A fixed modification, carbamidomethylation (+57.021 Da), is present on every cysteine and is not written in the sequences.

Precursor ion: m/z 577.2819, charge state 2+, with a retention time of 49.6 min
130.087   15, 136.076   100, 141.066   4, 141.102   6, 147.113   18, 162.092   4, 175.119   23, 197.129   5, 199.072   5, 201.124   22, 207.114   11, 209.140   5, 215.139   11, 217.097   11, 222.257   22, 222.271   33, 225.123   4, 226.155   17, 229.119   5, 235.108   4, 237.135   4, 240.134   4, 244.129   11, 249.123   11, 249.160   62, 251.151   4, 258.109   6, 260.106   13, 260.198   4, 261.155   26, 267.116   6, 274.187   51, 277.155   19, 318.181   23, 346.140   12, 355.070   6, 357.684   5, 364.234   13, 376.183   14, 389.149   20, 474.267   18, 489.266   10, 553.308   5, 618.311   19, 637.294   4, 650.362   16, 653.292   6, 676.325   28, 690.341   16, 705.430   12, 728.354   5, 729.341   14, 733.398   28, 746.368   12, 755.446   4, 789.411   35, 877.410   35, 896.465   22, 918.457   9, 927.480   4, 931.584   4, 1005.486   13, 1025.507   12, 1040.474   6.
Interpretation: LYMQEIDNK
Confidence: 99%
PTMs: none
Molecular formula: C50H80N12O17S
Monoisotopic mass: 1152.5485 Da
Mass error: +0.6 ppm
Bonds covered: 8 of 8
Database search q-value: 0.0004
Source protein: O-acyltransferase WSD1 (KK1_033942, A0A151RPS7)
Residues: 271-279
Taxon: Cajanus cajan
Measured neutral mass: 1152.549 Da
Stretches of unproven order: none
Peak annotations: y(1)-NH3 (130.087), imm Y (136.076), y(1) (147.113), y(2)-NH3 (244.129), a(2) (249.160), y(2) (261.155), b(2) (277.155), y(3) (376.183), int(MQE) (389.149), y(4) (489.266), y(5) (618.311), y(6)-H2O (728.354), y(6)-NH3 (729.341), y(6) (746.368), y(7) (877.410), y(8) (1040.474)

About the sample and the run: Species of origin: Cajanus cajan. Recorded for this sample: material: leaf. The digest was prepared with trypsin. Spectra from Q Exactive HF.